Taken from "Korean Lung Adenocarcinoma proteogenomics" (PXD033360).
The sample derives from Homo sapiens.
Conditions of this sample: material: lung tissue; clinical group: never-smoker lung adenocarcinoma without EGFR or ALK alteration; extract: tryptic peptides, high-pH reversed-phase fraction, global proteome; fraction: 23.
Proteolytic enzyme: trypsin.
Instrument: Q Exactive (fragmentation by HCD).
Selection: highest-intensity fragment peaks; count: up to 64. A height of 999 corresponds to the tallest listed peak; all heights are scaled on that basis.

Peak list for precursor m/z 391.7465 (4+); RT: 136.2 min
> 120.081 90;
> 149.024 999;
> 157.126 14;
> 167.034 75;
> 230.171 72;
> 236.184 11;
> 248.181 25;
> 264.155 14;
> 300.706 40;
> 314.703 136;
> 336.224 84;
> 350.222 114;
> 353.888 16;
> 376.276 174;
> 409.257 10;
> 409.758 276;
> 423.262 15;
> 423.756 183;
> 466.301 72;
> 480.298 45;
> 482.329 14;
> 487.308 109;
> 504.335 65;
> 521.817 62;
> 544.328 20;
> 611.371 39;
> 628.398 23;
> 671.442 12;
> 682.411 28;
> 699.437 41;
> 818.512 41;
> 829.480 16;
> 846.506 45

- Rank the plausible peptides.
  - [TMT6plex]-RLEAFLTQK[TMT6plex] (99%)

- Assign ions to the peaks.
  120.081: immonium F | 230.171: tag ion | 314.703: b3^2 | 350.222: b4^2 | 376.276: y1 | 423.756: b5^2 | 480.298: b6^2 | 482.329: b2-NH3 | 487.308: y2-NH3 | 504.335: y2 | 521.817: b7-H2O^2 | 611.371: b3-NH3 | 628.398: b3 | 671.442: a4 | 682.411: b4-NH3 | 699.437: b4 | 818.512: a5 | 829.480: b5-NH3 | 846.506: b5

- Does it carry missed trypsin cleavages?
  Number missed: 1, directly after R1.